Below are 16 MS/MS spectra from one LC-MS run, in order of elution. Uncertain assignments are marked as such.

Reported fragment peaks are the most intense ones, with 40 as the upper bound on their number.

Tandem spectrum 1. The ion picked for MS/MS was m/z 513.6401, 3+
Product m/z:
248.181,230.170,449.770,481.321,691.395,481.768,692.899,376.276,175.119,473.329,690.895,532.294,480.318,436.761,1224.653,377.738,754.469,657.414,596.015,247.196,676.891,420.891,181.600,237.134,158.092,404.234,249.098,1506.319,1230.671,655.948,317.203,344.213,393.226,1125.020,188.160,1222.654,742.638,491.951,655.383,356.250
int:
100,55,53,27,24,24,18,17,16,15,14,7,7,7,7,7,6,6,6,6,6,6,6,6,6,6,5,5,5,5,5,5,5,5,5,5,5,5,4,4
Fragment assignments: 230.170 [whole tag] | 317.203 [b1] | 376.276 [y1] | 377.738 [y5^2+] | 393.226 [b5^2+] | 404.234 [b2] | 473.329 [y2] | 481.768 [b7-NH3^2+] | 532.294 [b3] | 657.414 [y4] | 754.469 [y5]
Proposed peptide: (tmt)-SSQPRPPSPK(tmt) (confidence 0.95)
Error: +0.2 ppm
Intensity explained: 29%
Bonds covered: 7 of 9
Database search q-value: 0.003
Observed mass: 1537.898 Da

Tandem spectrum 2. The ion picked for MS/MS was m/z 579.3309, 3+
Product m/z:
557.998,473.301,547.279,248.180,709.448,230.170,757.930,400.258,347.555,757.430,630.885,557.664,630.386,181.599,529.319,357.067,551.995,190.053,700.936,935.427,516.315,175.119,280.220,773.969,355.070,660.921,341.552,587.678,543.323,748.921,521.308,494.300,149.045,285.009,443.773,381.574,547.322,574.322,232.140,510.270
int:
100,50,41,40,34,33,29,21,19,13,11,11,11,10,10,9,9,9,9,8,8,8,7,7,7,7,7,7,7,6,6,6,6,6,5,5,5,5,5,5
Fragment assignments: 175.119 [y1] | 190.053 [b1] | 230.170 [whole tag] | 232.140 [y2] | 473.301 [y9^3+] | 516.315 [y10^3+] | 557.998 [precursor-CH4SO^3+] | 660.921 [y8^2+] | 700.936 [y9-NH3^2+] | 709.448 [y9^2+] | 773.969 [y10^2+]
Proposed peptide: (ac)-M(ox)EPSSK(tmt)K(tmt)VTGR (confidence 0.70); something else (confidence 0.30)
Observed mass: 1734.971 Da

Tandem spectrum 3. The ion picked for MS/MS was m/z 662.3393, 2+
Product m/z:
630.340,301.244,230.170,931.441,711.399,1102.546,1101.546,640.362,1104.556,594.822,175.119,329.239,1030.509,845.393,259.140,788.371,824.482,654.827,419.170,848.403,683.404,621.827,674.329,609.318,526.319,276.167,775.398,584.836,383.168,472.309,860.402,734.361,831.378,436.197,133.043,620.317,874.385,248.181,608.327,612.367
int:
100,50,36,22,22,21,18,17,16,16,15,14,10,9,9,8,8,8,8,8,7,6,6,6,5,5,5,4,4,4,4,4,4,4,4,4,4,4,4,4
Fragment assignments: 133.043 [imm. C(cam)] | 175.119 [y1] | 230.170 [whole tag] | 259.140 [y2-NH3] | 276.167 [y2] | 301.244 [a1] | 329.239 [b1] | 419.170 [y3-NH3] | 436.197 [y3] | 526.319 [b3-CH4SO] | 620.317 [y5] | 630.340 [precursor-CH4SO^2+] | 640.362 [b4-CH4SO] | 711.399 [b5-CH4SO] | 734.361 [y6] | 775.398 [b5] | 824.482 [b6-CH4SO] | 831.378 [y7-NH3] | 848.403 [y7] | 931.441 [y8-CH4SO] | 1030.509 [b7-H2O]
Proposed peptide: (tmt)-VM(ox)NNAIC(cam)TR (confidence 0.99)
Error: +0.2 ppm
Intensity explained: 70%
Bonds covered: 8 of 8
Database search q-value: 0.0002
Observed mass: 1322.664 Da

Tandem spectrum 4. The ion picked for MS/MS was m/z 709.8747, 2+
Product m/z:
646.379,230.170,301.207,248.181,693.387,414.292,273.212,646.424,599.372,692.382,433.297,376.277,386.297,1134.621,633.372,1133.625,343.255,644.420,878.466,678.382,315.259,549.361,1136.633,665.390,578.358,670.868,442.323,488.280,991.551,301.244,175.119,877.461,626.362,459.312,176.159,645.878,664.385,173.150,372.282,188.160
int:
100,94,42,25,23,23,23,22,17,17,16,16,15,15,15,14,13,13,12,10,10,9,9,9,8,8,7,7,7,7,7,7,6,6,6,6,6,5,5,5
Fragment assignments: 230.170 [whole tag] | 273.212 [a1] | 301.207 [b1] | 376.277 [y1] | 386.297 [a2] | 414.292 [b2] | 433.297 [y2] | 549.361 [a3] | 664.385 [a4] | 692.382 [b4]
Proposed peptide: (tmt)-AIYDM(ox)M(ox)GK(tmt) (confidence 0.75); something else (confidence 0.25)
Observed mass: 1417.735 Da

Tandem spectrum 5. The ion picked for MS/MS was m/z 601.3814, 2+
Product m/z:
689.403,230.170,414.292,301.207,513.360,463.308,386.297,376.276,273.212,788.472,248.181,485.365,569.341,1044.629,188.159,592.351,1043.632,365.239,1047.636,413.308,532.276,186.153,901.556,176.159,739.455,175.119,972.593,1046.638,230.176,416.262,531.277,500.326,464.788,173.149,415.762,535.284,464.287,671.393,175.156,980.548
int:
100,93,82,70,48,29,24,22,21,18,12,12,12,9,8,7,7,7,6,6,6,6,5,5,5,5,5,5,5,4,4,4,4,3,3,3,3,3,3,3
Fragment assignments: 230.170 [whole tag] | 273.212 [a1] | 301.207 [b1] | 376.276 [y1] | 386.297 [a2] | 414.292 [b2] | 463.308 [y2] | 485.365 [a3] | 513.360 [b3] | 592.351 [y3] | 671.393 [y4-H2O] | 689.403 [y4] | 739.455 [b5] | 788.472 [y5] | 901.556 [y6]
Proposed peptide: (tmt)-AIVPESK(tmt) (confidence 0.90)
Error: -0.1 ppm
Intensity explained: 80%
Bonds covered: 6 of 6
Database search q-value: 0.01
Observed mass: 1200.748 Da

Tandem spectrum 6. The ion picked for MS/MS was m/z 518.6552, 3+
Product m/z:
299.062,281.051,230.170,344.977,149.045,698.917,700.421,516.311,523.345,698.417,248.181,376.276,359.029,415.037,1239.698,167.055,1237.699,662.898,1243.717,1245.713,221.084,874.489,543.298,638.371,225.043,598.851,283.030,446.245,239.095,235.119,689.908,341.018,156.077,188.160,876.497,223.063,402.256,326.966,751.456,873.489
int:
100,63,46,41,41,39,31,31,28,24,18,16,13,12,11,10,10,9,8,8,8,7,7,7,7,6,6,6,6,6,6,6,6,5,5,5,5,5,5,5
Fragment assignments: 230.170 [whole tag] | 376.276 [y1] | 402.256 [b3^2+] | 446.245 [b2] | 516.311 [b5^2+] | 523.345 [y2] | 638.371 [y3] | 751.456 [y4]
Proposed peptide: (tmt)-SEK(tmt)LDFK(tmt) (confidence 0.90)
Error: +0.3 ppm
Intensity explained: 21%
Bonds covered: 5 of 6
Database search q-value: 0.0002
Observed mass: 1552.944 Da

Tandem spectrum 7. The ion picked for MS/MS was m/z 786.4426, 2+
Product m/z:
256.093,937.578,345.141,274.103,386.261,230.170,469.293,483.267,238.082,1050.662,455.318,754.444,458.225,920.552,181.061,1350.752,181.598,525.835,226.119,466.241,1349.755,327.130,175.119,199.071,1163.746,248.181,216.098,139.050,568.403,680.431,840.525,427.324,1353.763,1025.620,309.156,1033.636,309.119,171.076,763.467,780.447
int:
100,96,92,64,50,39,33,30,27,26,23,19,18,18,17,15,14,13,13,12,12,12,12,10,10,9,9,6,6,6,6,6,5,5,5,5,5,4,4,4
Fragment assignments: 175.119 [y1] | 199.071 [b2-H2O] | 216.098 [internal SGA] | 230.170 [whole tag] | 256.093 [b3-H2O] | 274.103 [b3] | 327.130 [b4-H2O] | 345.141 [b4] | 458.225 [b5] | 483.267 [y4-CH4SO] | 568.403 [internal LPK(tmt)] | 680.431 [internal PK(tmt)PQ] | 754.444 [precursor-CH4SO^2+] | 840.525 [y5-CH4SO] | 937.578 [y6-CH4SO] | 1025.620 [b8] | 1050.662 [y7-CH4SO] | 1163.746 [y8-CH4SO]
Proposed peptide: (ac)-SSGALLPK(tmt)PQM(ox)R (confidence 0.90)
Error: +0.2 ppm
Intensity explained: 65%
Bonds covered: 5 of 11
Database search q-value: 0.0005
Observed mass: 1570.871 Da

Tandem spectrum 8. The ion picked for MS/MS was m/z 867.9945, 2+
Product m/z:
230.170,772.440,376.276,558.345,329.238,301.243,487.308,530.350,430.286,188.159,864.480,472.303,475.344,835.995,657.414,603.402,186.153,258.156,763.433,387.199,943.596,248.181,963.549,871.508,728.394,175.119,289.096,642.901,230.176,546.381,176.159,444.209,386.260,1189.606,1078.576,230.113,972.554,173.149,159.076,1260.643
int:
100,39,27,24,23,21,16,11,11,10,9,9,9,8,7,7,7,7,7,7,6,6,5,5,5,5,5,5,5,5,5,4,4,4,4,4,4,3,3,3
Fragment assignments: 159.076 [internal TG] | 230.113 [internal TGA] | 230.170 [whole tag] | 289.096 [internal C(cam)GA] | 301.243 [a1] | 329.238 [b1] | 376.276 [y1] | 430.286 [b2] | 475.344 [y2] | 487.308 [b3] | 530.350 [a4] | 546.381 [y3] | 558.345 [b4] | 603.402 [y4] | 657.414 [b5] | 763.433 [y5] | 772.440 [b6] | 864.480 [y6] | 871.508 [b7] | 963.549 [y7] | 972.554 [b8] | 1078.576 [y8] | 1189.606 [b10] | 1260.643 [b11]
Proposed peptide: (tmt)-VTGAVDVTC(cam)GAVK(tmt) (confidence 0.99)
Error: -0.4 ppm
Intensity explained: 78%
Bonds covered: 12 of 12
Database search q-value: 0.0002
Observed mass: 1733.974 Da

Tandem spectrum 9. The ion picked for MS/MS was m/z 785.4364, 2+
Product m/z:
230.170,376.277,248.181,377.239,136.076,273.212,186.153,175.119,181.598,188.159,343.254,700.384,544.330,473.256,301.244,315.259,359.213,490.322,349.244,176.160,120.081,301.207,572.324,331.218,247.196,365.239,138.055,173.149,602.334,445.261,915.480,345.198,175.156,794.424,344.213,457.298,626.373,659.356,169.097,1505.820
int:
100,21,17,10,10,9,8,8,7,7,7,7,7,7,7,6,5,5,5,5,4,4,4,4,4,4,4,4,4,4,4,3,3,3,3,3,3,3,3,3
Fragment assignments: 136.076 [imm. Y] | 230.170 [whole tag] | 331.218 [a1] | 359.213 [b1] | 376.277 [y1] | 445.261 [a2] | 473.256 [b2] | 544.330 [a3] | 572.324 [b3] | 626.373 [y3] | 700.384 [b4]
Proposed peptide: (tmt)-ENVQLMSYK(tmt) (confidence 0.75); something else (confidence 0.25)
Observed mass: 1568.858 Da

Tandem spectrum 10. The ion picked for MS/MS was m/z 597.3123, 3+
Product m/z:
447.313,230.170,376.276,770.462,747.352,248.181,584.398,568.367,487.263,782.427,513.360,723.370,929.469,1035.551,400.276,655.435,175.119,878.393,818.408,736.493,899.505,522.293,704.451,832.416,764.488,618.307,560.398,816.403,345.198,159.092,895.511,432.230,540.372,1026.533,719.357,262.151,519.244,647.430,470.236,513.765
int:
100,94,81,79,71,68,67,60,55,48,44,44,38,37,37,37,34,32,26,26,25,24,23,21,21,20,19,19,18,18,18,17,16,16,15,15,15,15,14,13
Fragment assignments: 159.092 [imm. W] | 175.119 [y1] | 230.170 [whole tag] | 262.151 [y2] | 345.198 [b1] | 432.230 [b2] | 470.236 [y5-NH3] | 487.263 [y5] | 522.293 [y10^2+] | 618.307 [b3] | 719.357 [a4] | 723.370 [y13^2+] | 747.352 [b4] | 782.427 [y8-NH3] | 878.393 [b5] | 895.511 [y9-NH3]
Proposed peptide: (tmt)-DSWEMLGVRPGASR (confidence 0.99)
Error: +0.4 ppm
Intensity explained: 37%
Bonds covered: 8 of 13
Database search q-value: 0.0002
Observed mass: 1788.915 Da

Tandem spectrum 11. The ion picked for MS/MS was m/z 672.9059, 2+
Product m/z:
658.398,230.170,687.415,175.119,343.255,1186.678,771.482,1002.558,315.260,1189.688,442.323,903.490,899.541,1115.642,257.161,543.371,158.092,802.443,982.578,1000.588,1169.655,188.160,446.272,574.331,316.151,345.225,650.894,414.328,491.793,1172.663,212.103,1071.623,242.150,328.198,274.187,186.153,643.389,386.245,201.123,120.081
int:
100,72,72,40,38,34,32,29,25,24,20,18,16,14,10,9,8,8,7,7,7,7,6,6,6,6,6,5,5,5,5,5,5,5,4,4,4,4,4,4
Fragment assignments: 158.092 [y1-NH3] | 175.119 [y1] | 201.123 [internal VT] | 230.170 [whole tag] | 242.150 [internal IQ] | 257.161 [y2-NH3] | 274.187 [y2] | 315.260 [a1] | 316.151 [internal VTD] | 328.198 [y3-NH3] | 343.255 [b1] | 345.225 [y3] | 414.328 [a2] | 442.323 [b2] | 446.272 [y4] | 543.371 [b3] | 574.331 [y5] | 658.398 [b4] | 687.415 [y6] | 771.482 [b5] | 802.443 [y7] | 899.541 [b6] | 903.490 [y8] | 982.578 [b7-H2O] | 1000.588 [b7] | 1002.558 [y9] | 1071.623 [b8]
Proposed peptide: (tmt)-LVTDIQTAVR (confidence 0.99)
Error: -0.2 ppm
Intensity explained: 82%
Bonds covered: 9 of 9
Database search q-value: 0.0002
Observed mass: 1343.797 Da

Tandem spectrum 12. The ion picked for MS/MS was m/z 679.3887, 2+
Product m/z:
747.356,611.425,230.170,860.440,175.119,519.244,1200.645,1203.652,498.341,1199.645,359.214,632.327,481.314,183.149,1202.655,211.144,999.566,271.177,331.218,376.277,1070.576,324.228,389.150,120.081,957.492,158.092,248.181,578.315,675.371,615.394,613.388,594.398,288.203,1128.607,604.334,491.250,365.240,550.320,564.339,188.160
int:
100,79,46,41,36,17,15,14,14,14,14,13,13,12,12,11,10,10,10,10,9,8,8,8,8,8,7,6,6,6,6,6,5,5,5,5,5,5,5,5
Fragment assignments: 158.092 [y1-NH3] | 175.119 [y1] | 183.149 [internal LP-CO] | 211.144 [internal LP] | 230.170 [whole tag] | 271.177 [y2-NH3] | 288.203 [y2] | 324.228 [internal LPL] | 331.218 [a1] | 359.214 [b1] | 389.150 [internal C(cam)LD] | 481.314 [y4-NH3] | 491.250 [a2] | 498.341 [y4] | 519.244 [b2] | 594.398 [y5-NH3] | 604.334 [a3] | 611.425 [y5] | 632.327 [b3] | 747.356 [b4] | 860.440 [b5] | 957.492 [b6] | 999.566 [y8] | 1070.576 [b7]
Proposed peptide: (tmt)-EC(cam)LDLPLLR (confidence 0.99)
Error: -0.7 ppm
Intensity explained: 79%
Bonds covered: 8 of 8
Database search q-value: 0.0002
Observed mass: 1356.763 Da

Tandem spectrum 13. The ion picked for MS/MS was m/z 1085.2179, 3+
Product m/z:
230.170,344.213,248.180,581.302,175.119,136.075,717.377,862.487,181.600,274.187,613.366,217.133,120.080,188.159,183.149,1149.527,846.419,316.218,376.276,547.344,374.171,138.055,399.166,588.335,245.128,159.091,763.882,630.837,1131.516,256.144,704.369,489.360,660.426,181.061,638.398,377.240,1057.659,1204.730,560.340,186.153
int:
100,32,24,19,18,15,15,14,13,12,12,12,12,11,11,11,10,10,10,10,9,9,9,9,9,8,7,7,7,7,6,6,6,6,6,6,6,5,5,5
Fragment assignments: 120.080 [imm. F] | 159.091 [imm. W] | 175.119 [y1] | 230.170 [whole tag] | 274.187 [y2] | 316.218 [a1] | 344.213 [b1] | 374.171 [internal PFE] | 399.166 [internal PWD] | 560.340 [a3] | 588.335 [b3] | 613.366 [y5] | 717.377 [b4] | 846.419 [b5] | 1057.659 [y7] | 1131.516 [b8-H2O] | 1149.527 [b8] | 1204.730 [y8]
Proposed peptide: (tmt)-NPFEESSEPWDSSTNLFSK(tmt)PIEVR (confidence 0.90)
Error: -0.8 ppm
Intensity explained: 57%
Bonds covered: 10 of 23
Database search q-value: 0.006
Observed mass: 3252.632 Da

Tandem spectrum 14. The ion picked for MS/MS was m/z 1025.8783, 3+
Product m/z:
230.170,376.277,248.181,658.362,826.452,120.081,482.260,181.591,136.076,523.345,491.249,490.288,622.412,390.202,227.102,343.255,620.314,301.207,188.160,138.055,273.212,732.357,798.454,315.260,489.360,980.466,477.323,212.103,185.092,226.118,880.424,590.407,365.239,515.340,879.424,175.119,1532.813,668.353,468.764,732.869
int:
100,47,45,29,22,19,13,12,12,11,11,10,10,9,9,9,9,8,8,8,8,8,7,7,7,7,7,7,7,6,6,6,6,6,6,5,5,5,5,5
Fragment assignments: 120.081 [imm. F] | 230.170 [whole tag] | 273.212 [a1] | 301.207 [b1] | 376.277 [y1] | 477.323 [y2] | 482.260 [b7^2+] | 515.340 [a3] | 590.407 [y3] | 620.314 [b9^2+] | 658.362 [b4] | 798.454 [a6] | 826.452 [b6]
Proposed peptide: (tmt)-ALEDPAHFEVWSQNTGEVVFLTK(tmt) (confidence 0.90)
Error: +0.4 ppm
Intensity explained: 53%
Bonds covered: 8 of 22
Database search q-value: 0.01
Observed mass: 3074.613 Da

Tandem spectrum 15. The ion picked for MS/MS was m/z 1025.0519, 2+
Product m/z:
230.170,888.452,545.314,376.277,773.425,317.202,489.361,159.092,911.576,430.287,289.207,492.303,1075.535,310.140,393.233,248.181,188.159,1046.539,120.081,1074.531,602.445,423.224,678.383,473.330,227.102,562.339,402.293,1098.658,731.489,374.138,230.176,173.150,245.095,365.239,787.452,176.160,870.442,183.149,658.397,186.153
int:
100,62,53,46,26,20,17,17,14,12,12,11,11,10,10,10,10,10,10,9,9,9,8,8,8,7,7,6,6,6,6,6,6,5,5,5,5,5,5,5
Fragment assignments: 159.092 [imm. W] | 230.170 [whole tag] | 245.095 [internal PM(ox)] | 289.207 [a1] | 317.202 [b1] | 374.138 [internal PM(ox)E] | 376.277 [y1] | 402.293 [a2] | 430.287 [b2] | 489.361 [y2] | 545.314 [b3] | 602.445 [y3] | 658.397 [b4] | 731.489 [y4] | 773.425 [b5] | 870.442 [b6-H2O] | 888.452 [b6] | 911.576 [y6-CH4SO] | 1046.539 [a7] | 1074.531 [b7] | 1075.535 [b7 M+1]
Proposed peptide: (tmt)-SLDLDDWPM(ox)ELIK(tmt) (confidence 0.99)
Error: -0.6 ppm
Intensity explained: 76%
Bonds covered: 11 of 12
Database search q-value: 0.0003
Observed mass: 2048.089 Da

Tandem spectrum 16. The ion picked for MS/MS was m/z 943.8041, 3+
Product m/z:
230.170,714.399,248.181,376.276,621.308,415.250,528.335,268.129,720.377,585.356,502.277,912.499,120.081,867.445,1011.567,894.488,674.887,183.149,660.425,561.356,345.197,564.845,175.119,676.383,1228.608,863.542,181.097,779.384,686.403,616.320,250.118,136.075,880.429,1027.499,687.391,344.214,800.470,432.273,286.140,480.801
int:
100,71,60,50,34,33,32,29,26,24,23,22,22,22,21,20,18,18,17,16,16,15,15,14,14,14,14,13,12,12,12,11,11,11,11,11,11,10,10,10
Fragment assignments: 120.081 [imm. F] | 136.075 [imm. Y] | 175.119 [y1] | 230.170 [whole tag] | 268.129 [internal PST-H2O] | 286.140 [internal PST] | 344.214 [b1] | 415.250 [b2] | 502.277 [y4-CH4SO] | 528.335 [b3] | 585.356 [b4] | 616.320 [y5-CH4SO] | 686.403 [a5] | 714.399 [b5] | 779.384 [y6-CH4SO] | 880.429 [y7-CH4SO] | 894.488 [b7-H2O] | 912.499 [b7] | 1011.567 [b8] | 1027.499 [y8-CH4SO]
Proposed peptide: (tmt)-NAIGEPTVPSTLAEEFTYNPFM(ox)R (confidence 0.90)
Error: +0.4 ppm
Intensity explained: 56%
Bonds covered: 8 of 22
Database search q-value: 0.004
Observed mass: 2828.390 Da

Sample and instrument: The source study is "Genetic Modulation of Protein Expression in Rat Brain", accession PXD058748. Sample source (organism): Rattus norvegicus. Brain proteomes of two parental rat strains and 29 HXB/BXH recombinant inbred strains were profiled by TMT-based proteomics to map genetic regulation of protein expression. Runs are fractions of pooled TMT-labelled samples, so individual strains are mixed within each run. Sample details: material: whole brain. The proteins underwent trypsin digestion. The measurements used Orbitrap Fusion as the mass spectrometer and HCD for fragmentation.